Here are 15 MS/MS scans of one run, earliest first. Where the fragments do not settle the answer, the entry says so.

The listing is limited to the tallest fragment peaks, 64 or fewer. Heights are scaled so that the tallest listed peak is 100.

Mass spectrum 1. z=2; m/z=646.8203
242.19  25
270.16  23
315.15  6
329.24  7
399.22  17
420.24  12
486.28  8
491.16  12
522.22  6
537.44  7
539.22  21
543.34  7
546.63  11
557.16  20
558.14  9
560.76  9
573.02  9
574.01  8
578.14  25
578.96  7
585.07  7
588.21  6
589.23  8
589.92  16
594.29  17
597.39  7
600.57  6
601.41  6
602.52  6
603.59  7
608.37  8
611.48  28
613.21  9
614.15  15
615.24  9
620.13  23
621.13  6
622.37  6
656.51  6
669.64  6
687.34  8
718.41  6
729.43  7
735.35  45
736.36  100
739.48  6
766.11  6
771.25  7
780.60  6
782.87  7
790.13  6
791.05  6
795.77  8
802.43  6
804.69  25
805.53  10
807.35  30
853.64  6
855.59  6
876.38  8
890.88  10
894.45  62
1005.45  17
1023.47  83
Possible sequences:
1. K[Formyl]LESASASASEGK | 50%
2. [Formyl]-KLESASASASEGK | 35%
Marked peaks under the best match:
mz,ion
736.36,y8
1023.47,y11
894.45,y10
807.35,y9
242.19,a2
578.14,y6
270.16,b2
539.22,b5-H2O
557.16,b5
1005.45,y11-H2O
399.22,b3
420.24,y4
491.16,y5
558.14,b5 13C
486.28,b4
876.38,y10-H2O
687.34,a7
578.96,y6 13C
315.15,y3-H2O
802.43,b8
718.41,y8-H2O

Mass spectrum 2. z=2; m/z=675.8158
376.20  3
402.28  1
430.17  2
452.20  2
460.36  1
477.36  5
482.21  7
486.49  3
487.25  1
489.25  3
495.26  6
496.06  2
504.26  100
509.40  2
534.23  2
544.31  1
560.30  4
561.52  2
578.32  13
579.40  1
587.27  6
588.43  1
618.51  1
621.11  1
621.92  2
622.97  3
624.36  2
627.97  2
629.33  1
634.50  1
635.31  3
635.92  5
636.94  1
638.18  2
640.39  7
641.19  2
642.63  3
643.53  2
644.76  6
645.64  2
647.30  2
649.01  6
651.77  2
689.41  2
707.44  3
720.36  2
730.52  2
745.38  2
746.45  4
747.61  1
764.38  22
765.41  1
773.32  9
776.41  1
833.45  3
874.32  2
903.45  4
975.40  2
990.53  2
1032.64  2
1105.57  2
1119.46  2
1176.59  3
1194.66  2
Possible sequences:
1. [Formyl]-SLDSRGETTGSGR | 80%
2. S[Formyl]LDSRGETTGSGR | 5%
Marked peaks under the best match:
mz,ion
504.26,y10^2
764.38,y8
578.32,y6
773.32,b7
587.27,b5
477.36,y5
746.45,y8-H2O
560.30,y6-H2O
903.45,y9-NH3
376.20,y4
1176.59,b12
707.44,y7
1119.46,b11
874.32,b8
990.53,y10-NH3
765.41,y8 13C
747.61,y8-H2O 13C
579.40,y6 13C
588.43,b5 13C

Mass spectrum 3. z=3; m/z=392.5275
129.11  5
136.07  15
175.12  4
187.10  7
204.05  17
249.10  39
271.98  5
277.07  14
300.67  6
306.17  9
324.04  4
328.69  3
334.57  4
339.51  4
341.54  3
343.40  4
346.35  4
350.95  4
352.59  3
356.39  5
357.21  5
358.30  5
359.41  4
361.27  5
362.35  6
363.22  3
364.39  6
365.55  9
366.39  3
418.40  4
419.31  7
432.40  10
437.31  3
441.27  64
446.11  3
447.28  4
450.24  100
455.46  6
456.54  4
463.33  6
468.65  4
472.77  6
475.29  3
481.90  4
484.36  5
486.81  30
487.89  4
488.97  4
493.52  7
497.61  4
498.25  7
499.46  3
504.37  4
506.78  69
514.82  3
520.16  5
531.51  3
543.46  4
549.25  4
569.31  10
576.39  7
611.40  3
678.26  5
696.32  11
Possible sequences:
1. YLEH[Carbamidomethyl]LSGDGK | 45%
2. YLE[Carbamidomethyl]HLSGDGK | 30%
Marked peaks under the best match:
mz,ion
450.24,y8^2
506.78,y9^2
441.27,y8-H2O^2
249.10,a2
486.81,b8^2
204.05,y2
136.07,imm(Y)
277.07,b2
576.39,y6
463.33,y5

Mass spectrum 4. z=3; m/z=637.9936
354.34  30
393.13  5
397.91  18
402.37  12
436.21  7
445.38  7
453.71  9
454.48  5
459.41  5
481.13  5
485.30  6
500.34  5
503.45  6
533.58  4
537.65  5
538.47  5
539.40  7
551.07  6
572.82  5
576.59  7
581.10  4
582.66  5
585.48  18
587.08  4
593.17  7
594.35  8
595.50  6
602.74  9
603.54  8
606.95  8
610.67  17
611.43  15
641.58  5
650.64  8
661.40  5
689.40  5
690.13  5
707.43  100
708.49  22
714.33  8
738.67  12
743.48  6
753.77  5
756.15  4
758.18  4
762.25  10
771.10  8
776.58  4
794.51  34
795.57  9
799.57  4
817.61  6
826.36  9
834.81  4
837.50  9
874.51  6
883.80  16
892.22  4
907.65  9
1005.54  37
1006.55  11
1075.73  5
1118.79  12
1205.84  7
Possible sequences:
1. [Formyl]-SQQQLHSPALSPAHSPAK | 85%
PTMs: formylation on the N-terminus
Share of listed intensity explained: 62%
Order not shown by the fragments: S1-Q3, H6-S7, P8-A9, P12-A13, P16-A17
Marked peaks:
mz,ion
707.43,y7
1005.54,b9
794.51,y8
354.34,y7^2 or b3-H2O
708.49,y7 13C
585.48,a5
397.91,y8^2
883.80,b17^2
1118.79,b10
402.37,y4
1006.55,b9 13C
762.25,y15-H2O^2
795.57,y8 13C
837.50,b7
907.65,y9
650.64,y13^2
771.10,y15^2
539.40,y5
1205.84,b11
503.45,b9^2
538.47,y11^2
1075.73,y11
500.34,b4
776.58,y8-H2O
756.15,b14^2
799.57,b15^2

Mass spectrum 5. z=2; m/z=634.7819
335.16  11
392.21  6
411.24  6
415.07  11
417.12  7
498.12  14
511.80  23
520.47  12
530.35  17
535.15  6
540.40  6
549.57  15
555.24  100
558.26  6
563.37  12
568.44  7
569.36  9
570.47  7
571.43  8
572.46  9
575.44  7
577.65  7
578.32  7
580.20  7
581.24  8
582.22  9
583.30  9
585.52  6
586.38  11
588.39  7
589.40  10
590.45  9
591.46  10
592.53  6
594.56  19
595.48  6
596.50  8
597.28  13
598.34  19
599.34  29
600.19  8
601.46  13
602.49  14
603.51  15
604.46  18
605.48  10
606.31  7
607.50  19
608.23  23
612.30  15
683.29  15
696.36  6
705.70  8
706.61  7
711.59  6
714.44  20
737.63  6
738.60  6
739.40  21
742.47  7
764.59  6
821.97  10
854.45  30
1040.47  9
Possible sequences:
1. LDE[Carbamidomethyl]DLAGYC[Carbamidomethyl]R | 50%
2. [Carbamidomethyl]-LDEDLAGYC[Carbamidomethyl]R | 15%
3. LD[Carbamidomethyl]EDLAGYC[Carbamidomethyl]R | 5%
Marked peaks under the best match:
mz,ion
555.24,y4
854.45,y7
739.40,y6
714.44,b6
530.35,b4
498.12,y3
415.07,b3
335.16,y2
1040.47,y8
578.32,y9^2
696.36,b6-H2O

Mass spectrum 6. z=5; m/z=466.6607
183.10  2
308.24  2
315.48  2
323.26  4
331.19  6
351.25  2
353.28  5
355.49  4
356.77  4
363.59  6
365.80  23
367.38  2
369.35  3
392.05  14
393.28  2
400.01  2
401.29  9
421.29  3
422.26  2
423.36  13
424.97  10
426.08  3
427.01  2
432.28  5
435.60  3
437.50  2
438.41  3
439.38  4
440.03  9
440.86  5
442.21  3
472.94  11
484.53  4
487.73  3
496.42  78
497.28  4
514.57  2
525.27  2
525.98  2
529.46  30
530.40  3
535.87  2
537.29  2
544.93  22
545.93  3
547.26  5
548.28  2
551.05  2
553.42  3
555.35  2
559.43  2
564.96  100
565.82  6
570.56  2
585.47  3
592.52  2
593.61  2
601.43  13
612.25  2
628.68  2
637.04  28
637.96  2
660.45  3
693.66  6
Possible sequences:
1. [Carbamidomethyl]-KVAAGHELQPLAIVDQRPSSR | 35%
2. K[Carbamidomethyl]VAAGHELQPLAIVDQRPSSR | 15%
3. KVAAGH[Carbamidomethyl]ELQPLAIVDQRPSSR | 15%
4. KVAAGHE[Carbamidomethyl]LQPLAIVDQRPSSR | 10%
Marked peaks under the best match:
mz,ion
564.96,y10^2
496.42,b9^2
529.46,y9^2
637.04,b12^2
365.80,y6^2
544.93,b10^2
423.36,y7^2 or b8-H2O^2
601.43,b11^2
472.94,y8^2
424.97,b12^3
401.29,b11^3

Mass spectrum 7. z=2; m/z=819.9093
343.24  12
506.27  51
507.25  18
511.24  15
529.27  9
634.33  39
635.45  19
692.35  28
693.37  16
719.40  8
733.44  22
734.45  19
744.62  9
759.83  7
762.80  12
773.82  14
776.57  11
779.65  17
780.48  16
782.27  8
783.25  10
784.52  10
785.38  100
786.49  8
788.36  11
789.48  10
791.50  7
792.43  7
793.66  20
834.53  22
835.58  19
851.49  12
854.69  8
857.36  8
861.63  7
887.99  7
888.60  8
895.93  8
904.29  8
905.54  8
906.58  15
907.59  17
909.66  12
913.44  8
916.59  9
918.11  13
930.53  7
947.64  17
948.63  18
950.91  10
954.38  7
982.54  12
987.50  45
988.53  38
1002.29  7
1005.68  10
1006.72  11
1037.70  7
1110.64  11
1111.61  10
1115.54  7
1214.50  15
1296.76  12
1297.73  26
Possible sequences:
1. [Formyl]-SPSASAYLTVQYPAR | 80%
Marked peaks:
mz,ion
506.27,y4
987.50,b10-H2O
634.33,y5
692.35,b7
834.53,y7
733.44,y6
635.45,y5 13C
507.25,y4 13C
947.64,y8
693.37,b7 13C
511.24,b6-H2O
906.58,b9
343.24,y3
1296.76,b12
1110.64,y9
1005.68,b10
529.27,b6
888.60,b9-H2O
930.53,y8-NH3
1115.54,b11-H2O

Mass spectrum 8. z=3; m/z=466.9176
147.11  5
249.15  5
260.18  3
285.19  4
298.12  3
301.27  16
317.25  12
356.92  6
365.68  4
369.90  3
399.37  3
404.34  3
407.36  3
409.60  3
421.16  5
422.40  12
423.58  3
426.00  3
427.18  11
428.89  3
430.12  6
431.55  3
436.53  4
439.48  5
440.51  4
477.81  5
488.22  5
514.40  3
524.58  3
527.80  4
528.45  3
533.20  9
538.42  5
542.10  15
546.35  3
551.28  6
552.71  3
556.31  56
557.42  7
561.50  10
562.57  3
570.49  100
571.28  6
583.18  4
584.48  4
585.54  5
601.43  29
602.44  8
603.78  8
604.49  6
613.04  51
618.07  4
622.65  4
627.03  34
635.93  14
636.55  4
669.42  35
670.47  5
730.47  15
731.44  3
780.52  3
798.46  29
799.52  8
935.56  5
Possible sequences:
1. [Formyl]-IREEIEHFGIK | 90%
PTMs: formylation on the N-terminus
Share of listed intensity explained: 66%
Order not shown by the fragments: I1-E3
Marked peaks:
mz,ion
570.49,b9^2
556.31,b4
669.42,b5
627.03,b10^2
601.43,y5
798.46,b6
301.27,y5^2
542.10,b8^2
730.47,y6
317.25,y3
422.40,y7^2
427.18,b3
561.50,b9-H2O^2
533.20,b8-H2O^2 or b8-NH3^2
799.52,b6 13C
602.44,y5 13C
557.42,b4 13C
670.47,b5 13C
935.56,b7
147.11,y1
731.44,y6 13C
260.18,y2
399.37,a3

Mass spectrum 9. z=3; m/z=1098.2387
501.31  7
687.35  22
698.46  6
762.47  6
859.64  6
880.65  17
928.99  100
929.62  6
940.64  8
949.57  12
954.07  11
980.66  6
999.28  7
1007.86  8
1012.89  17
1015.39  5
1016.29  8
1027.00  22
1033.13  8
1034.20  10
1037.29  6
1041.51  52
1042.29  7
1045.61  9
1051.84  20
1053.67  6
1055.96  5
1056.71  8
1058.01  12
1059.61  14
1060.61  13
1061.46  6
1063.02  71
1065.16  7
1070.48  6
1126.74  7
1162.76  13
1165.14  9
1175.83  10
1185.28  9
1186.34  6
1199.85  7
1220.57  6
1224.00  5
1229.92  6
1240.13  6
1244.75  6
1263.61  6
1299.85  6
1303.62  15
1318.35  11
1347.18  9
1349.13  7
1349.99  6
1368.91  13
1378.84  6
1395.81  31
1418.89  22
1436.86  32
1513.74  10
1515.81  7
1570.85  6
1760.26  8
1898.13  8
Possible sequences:
1. LNNLSPASH[Carbamidomethyl]LASSSPPPGLPSGLPSGLPSGSPSR | 15%
2. [Carbamidomethyl]-LNNLSPASHLASSSPPPGLPSGLPSGLPSGSPSR | 10%
Marked peaks under the best match:
mz,ion
928.99,y20^2
1041.51,y11
1436.86,b14
1395.81,y15
1418.89,b14-H2O
687.35,y7
880.65,y19^2
1303.62,b27^2
1059.61,y23^2
949.57,b19^2
1898.13,b19
1016.29,y22^2
940.64,b19-H2O^2
1515.81,b15-H2O
1126.74,b23^2
1244.75,b12-H2O
698.46,y15^2
1378.84,y15-NH3

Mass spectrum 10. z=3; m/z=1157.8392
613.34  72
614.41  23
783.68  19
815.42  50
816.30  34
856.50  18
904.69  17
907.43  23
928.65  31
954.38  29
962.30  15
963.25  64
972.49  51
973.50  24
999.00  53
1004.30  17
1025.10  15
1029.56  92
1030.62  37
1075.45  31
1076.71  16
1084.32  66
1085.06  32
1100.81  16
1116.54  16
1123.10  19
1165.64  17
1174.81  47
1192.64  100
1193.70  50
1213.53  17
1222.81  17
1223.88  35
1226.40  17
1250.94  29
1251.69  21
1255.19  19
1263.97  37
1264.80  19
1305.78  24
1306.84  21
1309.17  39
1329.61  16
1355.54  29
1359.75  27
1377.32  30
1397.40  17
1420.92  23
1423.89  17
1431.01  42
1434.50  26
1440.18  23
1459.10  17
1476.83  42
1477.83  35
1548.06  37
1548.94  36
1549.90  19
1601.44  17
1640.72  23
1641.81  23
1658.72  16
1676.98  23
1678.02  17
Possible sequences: unassigned

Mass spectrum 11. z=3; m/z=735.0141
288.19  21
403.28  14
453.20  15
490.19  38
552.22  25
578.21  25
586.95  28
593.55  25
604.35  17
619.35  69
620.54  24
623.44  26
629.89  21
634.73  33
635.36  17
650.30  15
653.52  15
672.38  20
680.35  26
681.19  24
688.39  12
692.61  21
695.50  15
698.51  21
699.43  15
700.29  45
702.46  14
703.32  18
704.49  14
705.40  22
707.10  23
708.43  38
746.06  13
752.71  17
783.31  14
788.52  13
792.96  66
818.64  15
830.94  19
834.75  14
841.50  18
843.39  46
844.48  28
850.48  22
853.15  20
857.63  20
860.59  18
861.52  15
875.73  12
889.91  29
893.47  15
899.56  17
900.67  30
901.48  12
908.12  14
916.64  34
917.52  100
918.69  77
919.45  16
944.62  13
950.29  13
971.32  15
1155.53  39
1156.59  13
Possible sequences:
1. [Formyl]-HSAEVAGYQDSIGQLESDLR | 85%
2. HS[Formyl]AEVAGYQDSIGQLESDLR | 5%
PTMs: formylation on the N-terminus
Share of listed intensity explained: 40%
Order not shown by the fragments: H1-E4, Q9-I12, Q14-L15, L19-R20
Marked peaks under the best match:
mz,ion
917.52,y8
619.35,y5
792.96,b15^2
843.39,b8
1155.53,b11-H2O
490.19,y4
634.73,b12-H2O^2
844.48,b8 13C
623.44,b6
680.35,b7
552.22,b5
620.54,y5 13C
288.19,y2
857.63,b16^2
860.59,y7
453.20,b4
403.28,y3
1156.59,b11-H2O 13C

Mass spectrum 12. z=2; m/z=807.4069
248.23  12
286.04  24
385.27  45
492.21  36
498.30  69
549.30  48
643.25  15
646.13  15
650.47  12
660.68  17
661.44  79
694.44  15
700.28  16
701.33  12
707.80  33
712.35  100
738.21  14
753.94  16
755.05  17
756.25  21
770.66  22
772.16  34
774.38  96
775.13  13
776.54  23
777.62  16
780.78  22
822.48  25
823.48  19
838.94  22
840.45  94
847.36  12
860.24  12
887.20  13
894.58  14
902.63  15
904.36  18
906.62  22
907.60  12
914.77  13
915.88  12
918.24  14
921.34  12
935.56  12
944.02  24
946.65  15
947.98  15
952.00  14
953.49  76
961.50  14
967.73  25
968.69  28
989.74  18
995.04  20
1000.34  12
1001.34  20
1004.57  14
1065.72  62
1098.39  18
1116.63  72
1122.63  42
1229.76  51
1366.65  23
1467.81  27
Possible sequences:
1. [Formyl]-SLGVLYLQYGDETK | 90%
PTMs: formylation on the N-terminus
Share of listed intensity explained: 56%
Order not shown by the fragments: S1-G3, D11-E12
Marked peaks:
mz,ion
712.35,y6
774.38,b7
840.45,y7
661.44,b6
953.49,y8
1116.63,y9
498.30,b5
1065.72,b9
1229.76,y10
549.30,y5
385.27,b4
1122.63,b10
492.21,y4
1467.81,b13
286.04,b3
1366.65,b12
902.63,b8
694.44,y6-H2O
248.23,y2

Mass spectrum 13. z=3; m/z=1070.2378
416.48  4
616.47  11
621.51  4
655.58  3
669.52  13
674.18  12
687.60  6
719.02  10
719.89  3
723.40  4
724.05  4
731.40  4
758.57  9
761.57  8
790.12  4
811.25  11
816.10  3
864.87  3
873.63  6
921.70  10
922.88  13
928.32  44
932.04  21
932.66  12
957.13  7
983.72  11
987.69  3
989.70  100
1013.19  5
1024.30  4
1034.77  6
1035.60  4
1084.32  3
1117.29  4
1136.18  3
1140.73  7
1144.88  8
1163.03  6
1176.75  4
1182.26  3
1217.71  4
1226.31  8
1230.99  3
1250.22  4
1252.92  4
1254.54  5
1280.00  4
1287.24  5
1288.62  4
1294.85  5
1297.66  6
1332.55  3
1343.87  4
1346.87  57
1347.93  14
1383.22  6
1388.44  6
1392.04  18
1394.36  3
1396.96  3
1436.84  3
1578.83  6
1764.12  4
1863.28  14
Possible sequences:
1. [Formyl]-TLPSPPPEEAHLPLAGQVPSQLYAASLLQR | 65%
2. TLPS[Formyl]PPPEEAHLPLAGQVPSQLYAASLLQR | 10%
3. T[Formyl]LPSPPPEEAHLPLAGQVPSQLYAASLLQR | 5%
Marked peaks under the best match:
mz,ion
989.70,y28^3
1346.87,y12
928.32,y26^3
932.04,b18^2
1392.04,y26^2
1347.93,y12 13C
1863.28,b18
669.52,y6-H2O
674.18,y12^2
983.72,y28-H2O^3
616.47,y5
921.70,y8
758.57,y7
1226.31,b23^2
1034.77,y9
687.60,y6
873.63,b17-H2O^2
1388.44,b27-H2O^2
1578.83,b15
1294.85,y24^2
1013.19,y19^2
790.12,b15^2
416.48,y3
1117.29,y21^2
1035.60,y9 13C
1024.30,b20^2
1252.92,b24-H2O^2
1764.12,b17
621.51,b6
816.10,y15^2

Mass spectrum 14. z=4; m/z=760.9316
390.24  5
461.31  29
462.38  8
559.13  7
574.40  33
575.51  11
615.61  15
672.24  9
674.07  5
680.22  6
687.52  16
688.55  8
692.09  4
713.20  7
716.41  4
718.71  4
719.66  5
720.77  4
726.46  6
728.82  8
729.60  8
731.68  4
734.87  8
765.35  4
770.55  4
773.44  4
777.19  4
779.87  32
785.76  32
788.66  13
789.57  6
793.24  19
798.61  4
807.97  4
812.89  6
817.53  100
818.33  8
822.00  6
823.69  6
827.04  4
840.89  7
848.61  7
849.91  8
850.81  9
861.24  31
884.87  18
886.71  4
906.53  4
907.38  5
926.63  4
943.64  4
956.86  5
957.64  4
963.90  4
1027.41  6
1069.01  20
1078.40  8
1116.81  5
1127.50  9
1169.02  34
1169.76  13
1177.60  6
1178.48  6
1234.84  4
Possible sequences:
1. GLVREDAVLYLLEIPKGE[Carbamidomethyl]TVTILAQSR | 40%
2. GLVREDAVLYLLEIPK[Carbamidomethyl]GETVTILAQSR | 30%
Marked peaks under the best match:
mz,ion
1169.02,b21-H2O^2
574.40,y5
785.76,y14^2
861.24,b23^3
461.31,y4
1069.01,b19-H2O^2 or b19-NH3^2
793.24,b14^2
884.87,b24^3
687.52,y6
615.61,b11^2
788.66,y7
575.51,y5 13C
1127.50,b20^2
672.24,b12^2
728.82,y13^2 or y19-H2O^3
734.87,y19^3
462.38,y4 13C
688.55,y6 13C
789.57,y7 13C
390.24,y3
1116.81,b10
906.53,y16^2
770.55,y7-H2O

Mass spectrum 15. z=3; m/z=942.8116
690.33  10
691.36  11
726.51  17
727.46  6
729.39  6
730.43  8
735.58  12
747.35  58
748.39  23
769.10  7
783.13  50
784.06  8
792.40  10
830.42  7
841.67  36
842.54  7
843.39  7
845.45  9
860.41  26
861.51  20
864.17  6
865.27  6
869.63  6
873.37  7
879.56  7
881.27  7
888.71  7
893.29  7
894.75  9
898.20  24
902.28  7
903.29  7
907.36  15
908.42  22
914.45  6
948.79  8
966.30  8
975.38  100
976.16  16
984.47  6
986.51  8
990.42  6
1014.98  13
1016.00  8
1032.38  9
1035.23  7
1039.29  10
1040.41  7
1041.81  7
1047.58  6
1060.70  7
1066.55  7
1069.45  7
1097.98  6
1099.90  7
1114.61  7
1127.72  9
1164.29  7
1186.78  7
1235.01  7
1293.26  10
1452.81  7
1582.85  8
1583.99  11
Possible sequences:
1. [Formyl]-SLDLDDWPRELTLVLTAIGNDTANR | 25%
Marked peaks:
mz,ion
975.38,b17-H2O^2 or b17-NH3^2
747.35,y7
783.13,b13-H2O^2
841.67,b14^2
860.41,y8
898.20,b15^2
748.39,y7 13C
726.51,b12-H2O^2
735.58,b12^2
690.33,y6
1032.38,y10
1127.72,y11-H2O or y20^2
845.45,a7
948.79,b16^2
1582.85,b13
873.37,b7
843.39,y8-NH3
914.45,y9-NH3
729.39,y7-H2O

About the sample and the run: Species in the dataset: Mus musculus and Rattus norvegicus. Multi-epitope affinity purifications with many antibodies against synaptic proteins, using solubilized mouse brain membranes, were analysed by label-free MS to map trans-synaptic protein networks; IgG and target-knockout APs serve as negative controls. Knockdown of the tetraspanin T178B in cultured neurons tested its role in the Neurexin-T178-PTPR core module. Sample details: material: brain membrane fraction; treatment: affinity purification with anti-RTN4R; method: Orbitrap Elite, CID top10. Enzyme: trypsin. Fragment tolerance: 0.5 m/z.